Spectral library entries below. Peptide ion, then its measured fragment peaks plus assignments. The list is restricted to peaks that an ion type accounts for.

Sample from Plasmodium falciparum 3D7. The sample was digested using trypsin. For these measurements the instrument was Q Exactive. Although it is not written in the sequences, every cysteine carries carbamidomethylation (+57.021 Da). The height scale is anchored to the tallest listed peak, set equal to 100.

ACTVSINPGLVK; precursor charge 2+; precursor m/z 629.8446
827.495 [100.00] = y8
1009.606 [83.73] = y10-H2O
513.341 [79.54] = y5
1027.601 [45.65] = y10
926.555 [37.54] = y9
232.075 [37.14] = b2
129.103 [35.52] = y1-H2O
147.112 [32.86] = y1
627.385 [27.67] = y6
315.112 [24.17] = b3-H2O
130.086 [17.99] = y1-NH3
333.123 [12.28] = b3
414.178 [10.62] = b4-H2O
173.129 [8.92] = TV-CO internal
201.123 [8.45] = TV internal
204.080 [7.21] = a2
246.181 [6.53] = y2
268.165 [4.21] = PGL internal
228.135 [4.16] = IN internal
Conf.: firm, 99%